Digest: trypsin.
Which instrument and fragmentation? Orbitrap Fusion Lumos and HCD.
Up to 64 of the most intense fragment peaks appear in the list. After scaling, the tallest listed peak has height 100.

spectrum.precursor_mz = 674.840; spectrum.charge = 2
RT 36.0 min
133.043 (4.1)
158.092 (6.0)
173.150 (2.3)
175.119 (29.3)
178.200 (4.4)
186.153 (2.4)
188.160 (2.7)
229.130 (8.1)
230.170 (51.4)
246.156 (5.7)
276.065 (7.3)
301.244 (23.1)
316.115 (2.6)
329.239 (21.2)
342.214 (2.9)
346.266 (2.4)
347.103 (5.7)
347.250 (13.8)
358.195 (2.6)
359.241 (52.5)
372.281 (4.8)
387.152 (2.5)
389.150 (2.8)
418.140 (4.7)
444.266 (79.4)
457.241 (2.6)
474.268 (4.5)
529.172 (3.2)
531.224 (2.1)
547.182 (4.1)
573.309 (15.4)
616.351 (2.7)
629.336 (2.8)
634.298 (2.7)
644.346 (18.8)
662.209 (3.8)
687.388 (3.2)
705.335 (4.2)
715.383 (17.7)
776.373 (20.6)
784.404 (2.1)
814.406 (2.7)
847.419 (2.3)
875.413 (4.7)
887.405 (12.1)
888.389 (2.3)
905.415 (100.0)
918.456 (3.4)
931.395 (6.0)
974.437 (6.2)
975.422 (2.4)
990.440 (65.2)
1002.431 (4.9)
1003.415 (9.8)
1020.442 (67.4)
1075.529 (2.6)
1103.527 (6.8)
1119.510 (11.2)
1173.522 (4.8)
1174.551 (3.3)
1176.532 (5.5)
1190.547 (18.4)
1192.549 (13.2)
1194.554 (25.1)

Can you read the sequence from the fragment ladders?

With a charge of 2+, the precursor at m/z 674.840 amounts to 1347.665 Da as a neutral molecule.

y series | from C-terminus | start H2O + H+ (19.018):
y1 175.119: +156.101 = R
y2 246.156: +71.037 = A
y3 359.241: +113.085 = L/I
y4 474.268: +115.027 = D
y5 634.298: +160.030 = C(+57.02)
y6 705.335: +71.037 = A
y7 776.373: +71.038 = A
y8 905.415: +129.042 = E
y9 1020.442: +115.027 = tentatively D
The last y ion falls 328.23 short of MH+, which corresponds to V with the terminal +229.16

b fragments, read from the N-terminus, starting with one proton (1.007):
b1 329.239: +328.232 = V with the terminal +229.16
b2 444.266: +115.027 = tentatively D
b3 573.309: +129.043 = E
b4 644.346: +71.037 = A
b5 715.383: +71.037 = A
b6 875.413: +160.030 = C(+57.02)
b7 990.440: +115.027 = D
b8 1103.527: +113.087 = L/I
Beyond the last b ion, up to the whole peptide (MH+, less water): 227.14 = a gap that may be A + R, or L/I + N, or Q + V (this step gives no order)

From these steps alone: (tmt)-V[gap 115.027]EAAC(cam)DLAR. L = Leu or Ile.

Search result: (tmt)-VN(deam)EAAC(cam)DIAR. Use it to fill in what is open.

115.027 = N(deam) (calculated 115.027)
Total: 1347.666 Da calculated, 1347.665 Da from the precursor.

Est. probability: 0.99
Fragment ions:
133.04: immonium C(cam)
158.09: y1-NH3
175.12: y1
229.13: y2-NH3
230.17: tag ion
246.16: y2
276.07: int. C(cam)D
301.24: a1
316.12: int. N(deam)EA
329.24: b1
342.21: y3-NH3
347.10: int. AC(cam)D
359.24: y3
387.15: int. N(deam)EAA
389.15: int. C(cam)DI
418.14: int. AAC(cam)D
444.27: b2
457.24: y4-NH3
474.27: y4
573.31: b3
616.35: a4
634.30: y5
644.35: b4
687.39: a5
705.34: y6
715.38: b5
776.37: y7
847.42: a6
875.41: b6
887.41: y8-H2O
888.39: y8-NH3
905.42: y8
990.44: b7
1002.43: y9-H2O
1003.42: y9-NH3
1020.44: y9
1075.53: a8
1103.53: b8